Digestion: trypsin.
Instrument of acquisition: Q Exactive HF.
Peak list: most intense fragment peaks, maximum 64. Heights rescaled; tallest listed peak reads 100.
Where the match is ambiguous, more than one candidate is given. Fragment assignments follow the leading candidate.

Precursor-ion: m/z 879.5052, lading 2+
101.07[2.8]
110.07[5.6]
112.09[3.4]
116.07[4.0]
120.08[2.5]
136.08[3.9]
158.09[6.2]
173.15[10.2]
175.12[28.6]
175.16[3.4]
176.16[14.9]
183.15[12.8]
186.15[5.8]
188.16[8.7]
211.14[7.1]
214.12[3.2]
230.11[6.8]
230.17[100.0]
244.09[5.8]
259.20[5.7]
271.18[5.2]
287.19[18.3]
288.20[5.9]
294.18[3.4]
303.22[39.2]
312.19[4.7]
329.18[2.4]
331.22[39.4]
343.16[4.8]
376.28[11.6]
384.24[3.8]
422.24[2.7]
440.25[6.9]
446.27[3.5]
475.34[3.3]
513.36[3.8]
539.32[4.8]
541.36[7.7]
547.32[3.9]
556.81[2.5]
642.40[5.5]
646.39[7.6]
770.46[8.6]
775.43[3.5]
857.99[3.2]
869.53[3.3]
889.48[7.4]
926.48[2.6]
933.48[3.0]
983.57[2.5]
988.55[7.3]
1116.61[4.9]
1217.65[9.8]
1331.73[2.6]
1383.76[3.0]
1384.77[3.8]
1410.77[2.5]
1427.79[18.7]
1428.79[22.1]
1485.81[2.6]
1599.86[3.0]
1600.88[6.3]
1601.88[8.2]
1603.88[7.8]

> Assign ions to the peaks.
175.12 is y1 +R, 288.20 is y2 +L, 446.27 is y4 +GT, 547.32 is y5 +T, 646.39 is y6 +V, 775.43 is y7 +E, 889.48 is y8 +N, 988.55 is y9 +V, 1116.61 is y10 +Q, 1217.65 is y11 +T, 1427.79 is y13 +PI, 331.22 is b1 +[+229.1629]-T, 541.36 is b3 +PI, 642.40 is b4 +T, 770.46 is b5 +Q, 869.53 is b6 +V, 983.57 is b7 +N, 158.09 is y1-NH3, 271.18 is y2-NH3, 1410.77 is y13-NH3, 303.22 is a1, 513.36 is a3, 294.18 is internal PIT-H2O, 312.19 is internal PIT, 329.18 is internal TQV, 343.16 is internal VNE, 440.25 is internal PITQ, 539.32 is internal PITQV, 101.07 is immonium Q, 112.09 is immonium R-NH3, 230.17 is cleaved tag, 1428.79 is y13 isotope

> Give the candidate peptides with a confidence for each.
[+229.1629]-TPITQVNEVTGTLR - 99%